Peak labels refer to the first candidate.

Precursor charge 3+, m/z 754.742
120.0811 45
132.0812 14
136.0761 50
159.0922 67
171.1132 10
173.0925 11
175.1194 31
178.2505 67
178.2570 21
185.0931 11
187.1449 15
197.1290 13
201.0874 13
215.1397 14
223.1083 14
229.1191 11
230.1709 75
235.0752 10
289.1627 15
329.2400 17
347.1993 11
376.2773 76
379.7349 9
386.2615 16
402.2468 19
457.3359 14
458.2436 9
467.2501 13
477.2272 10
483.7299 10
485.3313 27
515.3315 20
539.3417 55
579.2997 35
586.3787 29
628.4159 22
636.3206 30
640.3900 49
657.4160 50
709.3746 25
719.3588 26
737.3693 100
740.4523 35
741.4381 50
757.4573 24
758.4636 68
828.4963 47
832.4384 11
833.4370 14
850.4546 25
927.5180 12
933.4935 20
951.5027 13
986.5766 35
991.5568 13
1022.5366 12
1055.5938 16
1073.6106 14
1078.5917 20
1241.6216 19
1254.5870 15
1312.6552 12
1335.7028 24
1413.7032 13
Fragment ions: 376.2773 is y1+, 539.3417 is y2+, 640.3900 is y3+, 741.4381 is y4+, 927.5180 is y5+, 329.2400 is b1+, 386.2615 is b2+, 485.3313 is b3+, 586.3787 is b4+, 657.4160 is b5+, 758.4636 is b6+, 986.5766 is b8+, 1073.6106 is b9+, 1335.7028 is b11+, 740.4523 is b6-H2O+, 1055.5938 is b9-H2O+, 457.3359 is a3+, 173.0925 is internal TA, 187.1449 is internal TI-CO, 197.1290 is internal TI-H2O, 215.1397 is internal TI, 229.1191 is internal ID, 120.0811 is Imm-F, 136.0761 is Imm-Y, 159.0922 is Imm-W, 230.1709 is cleaved tag
Call: (tmt)-VGVTATIDSFDWTTYK(tmt), probability 99%
Modifications: a TMT 6/10/11-plex tag on the N-terminus and a TMT 6/10/11-plex tag on K16
Chemical formula: C99[13C]8H162N20[15N]2O31
Monoisotopic mass: 2261.1985 Da
Explained intensity: 52%
Bonds covered: 13 of 15
Protein: 4-phytase (Dhaf_0453, B8G1Z7)
Location: 397-412
Protein's organism: Desulfitobacterium hafniense
Neutral mass: 2261.204 Da
Order not fixed by the main ion series: I7-D8, F10-D11

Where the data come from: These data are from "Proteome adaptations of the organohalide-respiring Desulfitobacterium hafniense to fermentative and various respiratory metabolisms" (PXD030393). Species of origin: Desulfitobacterium hafniense DCB-2. Sample conditions: strain: DCB-2; material: cells; extract: OFF-Gel peptide fraction; fraction: 01. The peptides come from proteins digested with trypsin. Acquisition details: instrument Orbitrap Fusion Lumos, fragmentation HCD.